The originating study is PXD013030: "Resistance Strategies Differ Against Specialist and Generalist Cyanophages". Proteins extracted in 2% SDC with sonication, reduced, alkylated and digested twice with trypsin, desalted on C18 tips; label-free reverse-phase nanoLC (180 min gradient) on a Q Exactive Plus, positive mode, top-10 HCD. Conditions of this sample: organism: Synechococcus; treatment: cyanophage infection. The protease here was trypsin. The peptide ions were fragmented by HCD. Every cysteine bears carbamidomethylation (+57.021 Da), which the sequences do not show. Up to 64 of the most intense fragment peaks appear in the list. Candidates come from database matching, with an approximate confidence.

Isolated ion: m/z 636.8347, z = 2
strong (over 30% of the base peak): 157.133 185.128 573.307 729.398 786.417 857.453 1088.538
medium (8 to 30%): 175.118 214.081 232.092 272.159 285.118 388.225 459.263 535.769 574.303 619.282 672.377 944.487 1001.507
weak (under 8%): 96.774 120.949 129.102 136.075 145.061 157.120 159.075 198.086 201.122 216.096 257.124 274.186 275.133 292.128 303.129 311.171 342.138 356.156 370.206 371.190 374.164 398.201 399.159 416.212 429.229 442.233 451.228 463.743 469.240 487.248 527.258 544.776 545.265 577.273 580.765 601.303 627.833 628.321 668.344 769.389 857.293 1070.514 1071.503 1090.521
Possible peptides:
* ALSGSAGGVNANVR (confidence 0.99)
PTMs: none; Elemental formula: C51H89N19O19; Explained intensity: 84%; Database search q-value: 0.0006
What each peak is: y8 at 786.417; a2 at 157.133; y12 at 1088.538; y9 at 857.453; b2 at 185.128; y5 at 573.307; y7 at 729.398; y11 at 1001.507; y10 at 944.487; y12-H2O++ at 535.769; b3 at 272.159; y1 at 175.118; y4 at 459.263; y6 at 672.377; SGS internal at 232.092; SGS-H2O internal at 214.081; y3 at 388.225; b5 at 416.212; b4-H2O at 311.171; b6-H2O at 469.240; SGSA internal at 303.129; y10-H2O++ at 463.743; y12++ at 544.776; SG internal at 145.061; parent-H2O++ at 627.833; b6 at 487.248; parent-NH3++ at 628.321; y8-NH3 at 769.389; b5-H2O at 398.201; y9++ at 429.229; y2 at 274.186; GSA-H2O internal at 198.086; LS internal at 201.122; SA internal at 159.075; y12-NH3 at 1071.503; y4-NH3 at 442.233; GSA internal at 216.096